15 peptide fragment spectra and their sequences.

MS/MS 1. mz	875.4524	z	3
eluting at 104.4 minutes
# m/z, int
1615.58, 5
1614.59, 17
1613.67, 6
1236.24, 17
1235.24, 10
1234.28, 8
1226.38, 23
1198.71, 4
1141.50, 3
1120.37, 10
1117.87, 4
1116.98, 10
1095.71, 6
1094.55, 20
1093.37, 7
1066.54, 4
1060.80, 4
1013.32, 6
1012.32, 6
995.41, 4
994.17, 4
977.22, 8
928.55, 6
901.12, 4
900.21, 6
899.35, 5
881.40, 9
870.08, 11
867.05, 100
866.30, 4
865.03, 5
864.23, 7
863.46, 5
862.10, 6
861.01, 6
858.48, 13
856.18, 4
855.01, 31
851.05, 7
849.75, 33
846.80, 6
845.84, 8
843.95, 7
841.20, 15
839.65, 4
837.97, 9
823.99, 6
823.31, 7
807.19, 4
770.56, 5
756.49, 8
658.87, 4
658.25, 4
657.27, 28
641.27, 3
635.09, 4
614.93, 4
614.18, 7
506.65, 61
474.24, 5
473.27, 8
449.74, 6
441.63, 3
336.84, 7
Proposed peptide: (+229.16)-YTFEEIQQETDIPERELVR
Est. probability: 99%
Modified residues: a TMT 6/10/11-plex tag on the N-terminus
Intensity explained: 23%
Measured neutral mass: 2623.335 Da
Ion assignments: y5++ (336.84) | y7++ (449.74) | y8++ or b6++ (506.65) | b3 (641.27) | b4 (770.56) | b12-H2O++ (855.01) | y14++ (863.46) | b5-H2O or y7-NH3 (881.40) | b5 (899.35) | b14++ (977.22) | y18++ (1116.98) | b11 (1613.67)

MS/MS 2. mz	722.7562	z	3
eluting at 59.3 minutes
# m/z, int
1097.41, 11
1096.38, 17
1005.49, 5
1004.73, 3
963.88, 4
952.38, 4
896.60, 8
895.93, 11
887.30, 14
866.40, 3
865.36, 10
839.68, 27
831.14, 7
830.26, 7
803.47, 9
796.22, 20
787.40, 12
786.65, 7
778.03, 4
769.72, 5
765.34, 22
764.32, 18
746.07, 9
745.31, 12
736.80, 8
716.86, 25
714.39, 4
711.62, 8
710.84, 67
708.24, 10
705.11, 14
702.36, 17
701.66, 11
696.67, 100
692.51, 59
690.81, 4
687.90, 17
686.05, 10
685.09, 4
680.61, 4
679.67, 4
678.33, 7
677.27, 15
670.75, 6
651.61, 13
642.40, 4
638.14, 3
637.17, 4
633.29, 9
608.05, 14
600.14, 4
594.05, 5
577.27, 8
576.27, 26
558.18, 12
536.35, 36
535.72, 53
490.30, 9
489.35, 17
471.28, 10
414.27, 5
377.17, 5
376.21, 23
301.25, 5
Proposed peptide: (+229.16)-RPLIVFDGSSTSTSIK(+229.16)
Est. probability: 99%
Modified residues: a TMT 6/10/11-plex tag on the N-terminus and a TMT 6/10/11-plex tag on K16
Intensity explained: 42%
Measured neutral mass: 2165.247 Da
Ion assignments: y1 (376.21) | y1 13C (377.17) | y2-H2O (471.28) | y2 (489.35) | b7++ (535.72) | y3-H2O (558.18) | y3 (576.27) | y3 13C (577.27) | b9++ (608.05) | b10++ (651.61) | y4 (677.27) | y4 13C (678.33) | y11++ (679.67) | b11++ (702.36) | precursor-H2O+++ (716.86) | b12++ (745.31) | y5 (764.32) | b13++ (796.22) | b14++ (839.68) | y6 (865.36) | y6 13C (866.40) | b15++ (895.93) | y7 (952.38) | y9 (1096.38) | y9 13C (1097.41)

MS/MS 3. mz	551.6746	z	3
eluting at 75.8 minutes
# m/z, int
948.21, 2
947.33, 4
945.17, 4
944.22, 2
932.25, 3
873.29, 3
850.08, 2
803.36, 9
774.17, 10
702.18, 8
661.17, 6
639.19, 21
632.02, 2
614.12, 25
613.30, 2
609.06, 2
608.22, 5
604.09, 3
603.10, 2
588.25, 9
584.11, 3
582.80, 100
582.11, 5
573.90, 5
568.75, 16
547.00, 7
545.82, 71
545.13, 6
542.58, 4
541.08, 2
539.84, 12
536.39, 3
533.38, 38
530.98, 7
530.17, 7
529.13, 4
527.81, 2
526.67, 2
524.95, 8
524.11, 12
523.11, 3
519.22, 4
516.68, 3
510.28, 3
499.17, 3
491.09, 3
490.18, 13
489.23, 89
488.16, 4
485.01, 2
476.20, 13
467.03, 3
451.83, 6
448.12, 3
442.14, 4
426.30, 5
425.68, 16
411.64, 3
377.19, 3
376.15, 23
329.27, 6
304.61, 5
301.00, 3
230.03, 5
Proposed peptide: (+229.16)-QLHLETNVLK(+229.16)
Est. probability: 99%
Modified residues: a TMT 6/10/11-plex tag on the N-terminus and a TMT 6/10/11-plex tag on K10
Intensity explained: 65%
Measured neutral mass: 1652.002 Da
Ion assignments: y1 (376.15) | y1 13C (377.19) | b5++ (425.68) | b6++ (476.20) | y2 (489.23) | y2 13C (490.18) | b7-H2O++ (524.11) | b7++ (533.38) | precursor-H2O+++ (545.82) | b8++ (582.80) | y3 (588.25) | b3 (608.22) | b3 13C (609.06) | b9++ or y9-H2O++ (639.19) | y4 (702.18) | y5 (803.36)

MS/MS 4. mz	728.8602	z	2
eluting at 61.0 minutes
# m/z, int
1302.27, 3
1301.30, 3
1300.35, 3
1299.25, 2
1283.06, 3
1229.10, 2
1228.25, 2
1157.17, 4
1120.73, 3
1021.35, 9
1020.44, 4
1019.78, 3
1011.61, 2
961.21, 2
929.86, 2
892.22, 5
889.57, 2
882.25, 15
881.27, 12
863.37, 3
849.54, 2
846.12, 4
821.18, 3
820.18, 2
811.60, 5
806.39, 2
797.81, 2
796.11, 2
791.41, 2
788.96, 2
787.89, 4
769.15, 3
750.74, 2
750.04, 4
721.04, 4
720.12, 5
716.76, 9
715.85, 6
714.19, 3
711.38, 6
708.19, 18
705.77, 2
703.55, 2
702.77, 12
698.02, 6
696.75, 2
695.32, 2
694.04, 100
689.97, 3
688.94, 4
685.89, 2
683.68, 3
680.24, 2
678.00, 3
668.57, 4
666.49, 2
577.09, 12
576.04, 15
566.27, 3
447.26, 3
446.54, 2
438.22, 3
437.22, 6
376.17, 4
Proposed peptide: (+229.16)-AC(+57.02)DIMAEVYR
Est. probability: 90%
Modified residues: a TMT 6/10/11-plex tag on the N-terminus and carbamidomethylation on C2
Intensity explained: 11%
Measured neutral mass: 1455.706 Da
Ion assignments: y3 (437.22) | y4 (566.27) | b3 (576.04) | b5 (820.18) | y7 (881.27) | b7 (1020.44)

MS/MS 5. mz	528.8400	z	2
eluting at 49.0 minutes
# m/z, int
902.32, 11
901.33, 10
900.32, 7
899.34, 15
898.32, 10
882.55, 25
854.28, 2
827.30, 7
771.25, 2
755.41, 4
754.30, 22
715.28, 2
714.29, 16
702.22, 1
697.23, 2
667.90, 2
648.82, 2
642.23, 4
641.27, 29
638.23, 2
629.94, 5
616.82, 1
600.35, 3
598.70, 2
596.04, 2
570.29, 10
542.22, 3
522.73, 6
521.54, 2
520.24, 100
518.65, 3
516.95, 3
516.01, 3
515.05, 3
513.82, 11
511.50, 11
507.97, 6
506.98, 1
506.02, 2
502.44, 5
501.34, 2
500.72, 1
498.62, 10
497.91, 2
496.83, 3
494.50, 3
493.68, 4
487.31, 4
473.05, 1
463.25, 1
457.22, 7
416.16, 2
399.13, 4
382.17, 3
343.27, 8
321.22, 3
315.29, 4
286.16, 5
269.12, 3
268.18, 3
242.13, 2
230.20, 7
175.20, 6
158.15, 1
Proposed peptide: (+229.16)-LNLALQR
Est. probability: 99%
Modified residues: a TMT 6/10/11-plex tag on the N-terminus
Intensity explained: 57%
Measured neutral mass: 1055.665 Da
Ion assignments: y1 (175.20) | y2-NH3 (286.16) | a1 (315.29) | b1 (343.27) | y3-NH3 (399.13) | y3 (416.16) | b2 (457.22) | y4 (487.31) | precursor-H2O++ (520.24) | a3 (542.22) | b3 (570.29) | y5 (600.35) | b4 (641.27) | b4 13C (642.23) | y6 (714.29) | y6 13C (715.28) | b5 (754.30) | b5 13C (755.41) | b6 (882.55)

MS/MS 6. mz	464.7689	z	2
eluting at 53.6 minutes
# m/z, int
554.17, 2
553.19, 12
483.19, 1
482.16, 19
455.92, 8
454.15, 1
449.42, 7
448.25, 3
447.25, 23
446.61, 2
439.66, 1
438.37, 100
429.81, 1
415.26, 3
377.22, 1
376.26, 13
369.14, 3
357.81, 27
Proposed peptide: (+42.01)-GDPGLAK(+229.16)
Est. probability: 99%
Modified residues: acetylation on the N-terminus and a TMT 6/10/11-plex tag on K7
Intensity explained: 50%
Measured neutral mass: 927.523 Da
Ion assignments: y5++ (357.81) | b4 (369.14) | y1 (376.26) | y1 13C (377.22) | y6++ (415.26) | y2 (447.25) | y2 13C (448.25) | precursor-H2O++ (455.92) | b5 (482.16) | b5 13C (483.19) | b6 (553.19) | b6 13C (554.17)

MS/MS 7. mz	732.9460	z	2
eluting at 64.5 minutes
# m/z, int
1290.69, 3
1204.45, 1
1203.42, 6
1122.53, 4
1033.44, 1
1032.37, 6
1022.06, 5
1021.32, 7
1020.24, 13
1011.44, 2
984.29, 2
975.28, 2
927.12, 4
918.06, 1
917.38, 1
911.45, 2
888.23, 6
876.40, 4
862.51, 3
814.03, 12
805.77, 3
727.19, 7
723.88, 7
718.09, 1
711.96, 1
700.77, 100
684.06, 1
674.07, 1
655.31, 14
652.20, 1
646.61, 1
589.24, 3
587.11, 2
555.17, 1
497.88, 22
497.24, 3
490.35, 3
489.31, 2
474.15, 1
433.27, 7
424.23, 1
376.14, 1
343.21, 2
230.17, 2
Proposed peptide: (+229.16)-LFVGTAVDGK(+229.16)
Est. probability: 99%
Modified residues: a TMT 6/10/11-plex tag on the N-terminus and a TMT 6/10/11-plex tag on K10
Intensity explained: 12%
Measured neutral mass: 1463.877 Da
Ion assignments: y2 (433.27) | b2 (490.35) | b3 (589.24) | precursor-H2O++ (723.88) | y7 (876.40) | b8 (1032.37) | b8 13C (1033.44) | y9 (1122.53)

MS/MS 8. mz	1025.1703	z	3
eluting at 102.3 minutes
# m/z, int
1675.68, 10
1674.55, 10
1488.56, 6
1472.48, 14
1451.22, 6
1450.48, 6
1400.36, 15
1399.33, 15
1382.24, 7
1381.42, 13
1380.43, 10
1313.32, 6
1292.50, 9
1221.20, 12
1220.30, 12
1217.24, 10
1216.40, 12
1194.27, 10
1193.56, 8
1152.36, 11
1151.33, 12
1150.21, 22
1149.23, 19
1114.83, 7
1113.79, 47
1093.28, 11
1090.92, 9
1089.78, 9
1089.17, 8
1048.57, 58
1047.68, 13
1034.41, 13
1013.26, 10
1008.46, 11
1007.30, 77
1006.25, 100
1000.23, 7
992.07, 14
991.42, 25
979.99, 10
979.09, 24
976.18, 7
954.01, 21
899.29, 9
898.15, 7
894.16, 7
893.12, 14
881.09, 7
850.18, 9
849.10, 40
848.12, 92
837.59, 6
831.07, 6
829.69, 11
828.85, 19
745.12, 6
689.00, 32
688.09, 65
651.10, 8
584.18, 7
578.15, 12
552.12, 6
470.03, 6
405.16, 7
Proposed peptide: (+229.16)-YNLC(+57.02)IIPIGGGTSVSYGLMC(+57.02)PADETR
Est. probability: 90%
Modified residues: a TMT 6/10/11-plex tag on the N-terminus, carbamidomethylation on C4 and carbamidomethylation on C20
Intensity explained: 69%
Measured neutral mass: 3072.489 Da
Ion assignments: b7++ (552.12) | y6 (688.09) | y6 13C (689.00) | b14-H2O++ (828.85) | y7-NH3 (831.07) | b14++ (837.59) | y7 (848.12) | y7 13C (849.10) | b15++ (881.09) | b5 (893.12) | b5 13C (894.16) | b16-H2O++ (954.01) | y8 (979.09) | y8 13C (979.99) | b17++ (991.42) | b6 (1006.25) | b6 13C (1007.30) | y20++ (1034.41) | b18++ (1047.68) | y21++ (1090.92) | b19++ (1113.79) | y10 (1149.23) | b20++ (1193.56) | b8 (1216.40) | b8 13C (1217.24) | y12-H2O (1381.42) | y12-H2O 13C (1382.24) | y12 (1399.33) | y12 13C (1400.36) | b25++ (1450.48) | b12 (1488.56) | b14 (1674.55) | b14 13C (1675.68)

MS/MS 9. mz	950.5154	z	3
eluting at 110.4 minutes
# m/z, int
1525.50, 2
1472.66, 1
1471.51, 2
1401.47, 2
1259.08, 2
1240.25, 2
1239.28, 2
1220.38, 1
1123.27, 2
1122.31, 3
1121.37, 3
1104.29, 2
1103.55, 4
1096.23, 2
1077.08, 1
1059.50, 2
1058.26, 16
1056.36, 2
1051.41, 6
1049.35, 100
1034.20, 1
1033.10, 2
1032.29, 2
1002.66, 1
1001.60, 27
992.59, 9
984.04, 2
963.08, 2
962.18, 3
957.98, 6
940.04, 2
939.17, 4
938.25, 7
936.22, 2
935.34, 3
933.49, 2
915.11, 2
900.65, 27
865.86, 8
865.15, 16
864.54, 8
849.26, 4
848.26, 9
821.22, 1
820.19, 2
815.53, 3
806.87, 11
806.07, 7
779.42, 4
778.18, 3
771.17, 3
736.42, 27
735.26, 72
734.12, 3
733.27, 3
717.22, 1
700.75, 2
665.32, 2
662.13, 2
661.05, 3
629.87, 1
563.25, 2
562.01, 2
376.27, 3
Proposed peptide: (+229.16)-NEFLSPELVAAASAVADSLPFDK(+229.16)
Est. probability: 90%
Modified residues: a TMT 6/10/11-plex tag on the N-terminus and a TMT 6/10/11-plex tag on K23
Intensity explained: 67%
Measured neutral mass: 2848.524 Da
Ion assignments: y1 (376.27) | b4 (733.27) | y4 (735.26) | b14-H2O++ or b14-NH3++ (806.87) | b14++ (815.53) | y5 (848.26) | y5 13C (849.26) | b15++ (865.15) | b16++ (900.65) | y6 (935.34) | y6 13C (936.22) | b18-H2O++ (992.59) | b18++ (1001.60) | b19-H2O++ (1049.35) | b19++ (1058.26) | y8-H2O (1103.55) | y8 (1121.37)

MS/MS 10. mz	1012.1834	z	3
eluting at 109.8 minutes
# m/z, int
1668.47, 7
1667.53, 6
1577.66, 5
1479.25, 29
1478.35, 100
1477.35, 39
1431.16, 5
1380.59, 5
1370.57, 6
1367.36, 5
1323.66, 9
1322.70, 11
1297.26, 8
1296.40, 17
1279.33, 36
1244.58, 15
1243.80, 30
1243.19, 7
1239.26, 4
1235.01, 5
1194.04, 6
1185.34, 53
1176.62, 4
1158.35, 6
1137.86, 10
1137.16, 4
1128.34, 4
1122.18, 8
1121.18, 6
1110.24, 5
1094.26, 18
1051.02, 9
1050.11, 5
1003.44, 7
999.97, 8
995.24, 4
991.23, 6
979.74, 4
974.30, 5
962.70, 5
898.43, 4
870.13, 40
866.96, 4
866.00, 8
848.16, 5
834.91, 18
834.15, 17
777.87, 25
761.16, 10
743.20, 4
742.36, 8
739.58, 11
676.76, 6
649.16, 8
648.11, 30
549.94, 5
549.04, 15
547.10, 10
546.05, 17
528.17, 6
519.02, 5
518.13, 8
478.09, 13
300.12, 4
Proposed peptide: (+229.16)-FSPYAFNGGTVLAIAGEDFSIVASDTR
Est. probability: 90%
Modified residues: a TMT 6/10/11-plex tag on the N-terminus
Intensity explained: 42%
Measured neutral mass: 3033.528 Da
Ion assignments: y4 (478.09) | y5 (549.04) | y5 13C (549.94) | y6 (648.11) | y6 13C (649.16) | y7 (761.16) | b13++ (777.87) | b14++ (834.91) | y8 (848.16) | b15++ (870.13) | b16++ (898.43) | y9 (995.24) | b19++ (1094.26) | y10 (1110.24) | b20-H2O++ (1128.34) | b20++ (1137.86) | b21++ (1194.04) | y11 (1239.26) | b22++ (1243.80) | b23++ (1279.33) | y12 (1296.40) | y12 13C (1297.26) | b24++ (1322.70) | y13 (1367.36) | b11 (1370.57)

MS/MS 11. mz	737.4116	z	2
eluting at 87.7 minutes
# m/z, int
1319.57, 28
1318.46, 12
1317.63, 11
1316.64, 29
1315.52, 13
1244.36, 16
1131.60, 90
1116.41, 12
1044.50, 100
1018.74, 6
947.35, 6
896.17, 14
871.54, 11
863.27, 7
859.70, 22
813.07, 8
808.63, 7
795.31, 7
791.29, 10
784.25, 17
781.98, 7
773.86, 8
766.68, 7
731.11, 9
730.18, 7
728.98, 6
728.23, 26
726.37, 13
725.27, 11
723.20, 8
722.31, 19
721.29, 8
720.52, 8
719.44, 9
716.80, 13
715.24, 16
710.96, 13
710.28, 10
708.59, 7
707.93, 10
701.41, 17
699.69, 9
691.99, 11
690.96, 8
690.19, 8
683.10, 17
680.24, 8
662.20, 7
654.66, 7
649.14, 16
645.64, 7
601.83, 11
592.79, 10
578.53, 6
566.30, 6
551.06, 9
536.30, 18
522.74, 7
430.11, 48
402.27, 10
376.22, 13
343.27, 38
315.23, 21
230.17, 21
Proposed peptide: (+229.16)-ISPYTFC(+57.02)K(+229.16)
Est. probability: 99%
Modified residues: a TMT 6/10/11-plex tag on the N-terminus, carbamidomethylation on C7 and a TMT 6/10/11-plex tag on K8
Intensity explained: 45%
Measured neutral mass: 1472.809 Da
Ion assignments: a1 (315.23) | b1 (343.27) | y1 (376.22) | a2 (402.27) | b2 (430.11) | y6++ (522.74) | y2 (536.30) | y7++ (566.30) | y3 (683.10) | b4 (690.19) | precursor-H2O++ (728.23) | y4 (784.25) | b5 (791.29) | y5 (947.35) | y6 (1044.50) | y7 (1131.60)

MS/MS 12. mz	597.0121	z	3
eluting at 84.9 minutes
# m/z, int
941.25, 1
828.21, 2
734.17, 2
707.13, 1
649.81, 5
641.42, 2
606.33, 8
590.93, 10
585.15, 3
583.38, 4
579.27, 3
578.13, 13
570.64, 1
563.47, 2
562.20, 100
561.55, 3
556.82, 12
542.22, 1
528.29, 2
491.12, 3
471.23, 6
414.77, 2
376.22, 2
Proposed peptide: (+229.16)-AQLSQALNGVSDK(+229.16)
Est. probability: 90%
Modified residues: a TMT 6/10/11-plex tag on the N-terminus and a TMT 6/10/11-plex tag on K13
Intensity explained: 37%
Measured neutral mass: 1788.014 Da
Ion assignments: y1 (376.22) | b6++ (414.77) | b7++ (471.23) | y2 (491.12) | b8++ (528.29) | b3 (542.22) | b9++ (556.82) | y3 (578.13) | y3 13C (579.27) | precursor-H2O+++ (590.93) | b10++ (606.33) | b11++ (649.81) | b6 (828.21)

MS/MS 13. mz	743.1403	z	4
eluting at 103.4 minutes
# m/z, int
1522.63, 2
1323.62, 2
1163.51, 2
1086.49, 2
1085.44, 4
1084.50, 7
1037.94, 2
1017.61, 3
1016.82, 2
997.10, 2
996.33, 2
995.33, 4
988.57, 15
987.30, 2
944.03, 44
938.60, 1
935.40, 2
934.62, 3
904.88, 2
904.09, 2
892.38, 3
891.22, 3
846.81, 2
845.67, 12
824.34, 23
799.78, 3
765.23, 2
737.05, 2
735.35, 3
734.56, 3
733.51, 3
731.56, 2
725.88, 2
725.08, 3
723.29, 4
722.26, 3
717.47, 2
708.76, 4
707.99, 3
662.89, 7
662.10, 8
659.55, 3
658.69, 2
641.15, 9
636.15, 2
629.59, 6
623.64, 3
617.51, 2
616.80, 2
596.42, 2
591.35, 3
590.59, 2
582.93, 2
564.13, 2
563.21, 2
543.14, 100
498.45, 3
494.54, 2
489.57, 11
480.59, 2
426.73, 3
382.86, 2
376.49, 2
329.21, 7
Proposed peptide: (+229.16)-VPPLQSSGPAC(+57.02)PTPAPVPPPEAPSSFR
Est. probability: 90%
Modified residues: a TMT 6/10/11-plex tag on the N-terminus and carbamidomethylation on C11
Intensity explained: 46%
Measured neutral mass: 2968.532 Da
Ion assignments: b1 (329.21) | y10++ (543.14) | y12++ (641.15) | y14++ (725.08) | y16++ (824.34) | b15++ (845.67) | y17++ (904.09) | b17-H2O++ (934.62) | y9 (987.30) | y10 (1084.50) | y10 13C (1085.44)

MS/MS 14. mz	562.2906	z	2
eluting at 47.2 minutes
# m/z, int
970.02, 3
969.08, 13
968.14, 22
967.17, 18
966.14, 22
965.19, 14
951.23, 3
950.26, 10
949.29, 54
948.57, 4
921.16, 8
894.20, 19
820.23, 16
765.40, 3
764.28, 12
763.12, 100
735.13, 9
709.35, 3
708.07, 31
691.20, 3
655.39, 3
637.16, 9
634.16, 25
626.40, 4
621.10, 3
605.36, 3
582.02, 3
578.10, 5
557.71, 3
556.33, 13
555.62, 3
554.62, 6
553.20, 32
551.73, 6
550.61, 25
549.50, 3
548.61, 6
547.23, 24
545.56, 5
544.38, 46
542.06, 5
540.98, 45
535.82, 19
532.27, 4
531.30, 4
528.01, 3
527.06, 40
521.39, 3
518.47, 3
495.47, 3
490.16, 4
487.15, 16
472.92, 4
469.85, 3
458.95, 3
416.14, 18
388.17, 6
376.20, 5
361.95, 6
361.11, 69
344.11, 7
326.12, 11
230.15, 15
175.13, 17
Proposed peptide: (+229.16)-WAFEGER
Est. probability: 99%
Modified residues: a TMT 6/10/11-plex tag on the N-terminus
Intensity explained: 47%
Measured neutral mass: 1122.567 Da
Ion assignments: y1 (175.13) | y3 (361.11) | y3 13C (361.95) | a1 (388.17) | b1 (416.14) | b2 (487.15) | y4 (490.16) | precursor-H2O++ (553.20) | b3 (634.16) | y5 (637.16) | y6-NH3 (691.20) | y6 (708.07) | b4 (763.12) | b4 13C (764.28) | b5 (820.23) | b6 (949.29) | b6 13C (950.26)

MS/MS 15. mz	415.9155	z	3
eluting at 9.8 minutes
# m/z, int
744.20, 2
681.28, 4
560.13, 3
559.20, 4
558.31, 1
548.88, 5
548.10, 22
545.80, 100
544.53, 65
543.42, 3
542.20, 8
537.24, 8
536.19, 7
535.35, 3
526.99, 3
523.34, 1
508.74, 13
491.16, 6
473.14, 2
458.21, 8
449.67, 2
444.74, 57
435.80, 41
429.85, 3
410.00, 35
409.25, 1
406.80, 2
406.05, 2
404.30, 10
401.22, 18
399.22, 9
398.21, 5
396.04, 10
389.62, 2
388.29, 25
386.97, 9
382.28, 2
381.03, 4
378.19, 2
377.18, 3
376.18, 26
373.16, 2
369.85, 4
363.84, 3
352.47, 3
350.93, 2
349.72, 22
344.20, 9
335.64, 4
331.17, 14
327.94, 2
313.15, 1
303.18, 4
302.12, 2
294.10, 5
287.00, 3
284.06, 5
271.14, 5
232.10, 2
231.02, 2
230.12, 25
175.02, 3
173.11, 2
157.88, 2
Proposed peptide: (+229.16)-TGPGRGDK(+229.16)
Est. probability: 99%
Modified residues: a TMT 6/10/11-plex tag on the N-terminus and a TMT 6/10/11-plex tag on K8
Intensity explained: 34%
Measured neutral mass: 1244.725 Da
Ion assignments: a1 (303.18) | b1 (331.17) | y4-NH3++ or y4-H2O++ (344.20) | b5++ (349.72) | y1 (376.18) | y1 13C (377.18) | b2 (388.29) | precursor-H2O+++ (410.00) | y6++ (429.85) | b7++ (435.80) | y7++ (458.21) | y2 (491.16) | b4 (542.20) | y3 (548.10)

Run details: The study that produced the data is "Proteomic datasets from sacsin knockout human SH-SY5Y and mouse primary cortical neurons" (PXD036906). The sample comes from Mus musculus. The study asks how loss of sacsin, the protein mutated in the inherited cerebellar ataxia ARSACS, causes cellular deficits. Sacsin knockout and wild type human SH-SY5Y cells and mouse primary cortical neurons were profiled by proteome, phosphoproteome, kinome and surfaceome analyses. The single run here is a TMT-multiplexed primary neuron proteome search result that combines both genotypes. Protein cleavage by trypsin. Method used for fragmentation: CID. Fragment m/z values are accurate only to about 0.5.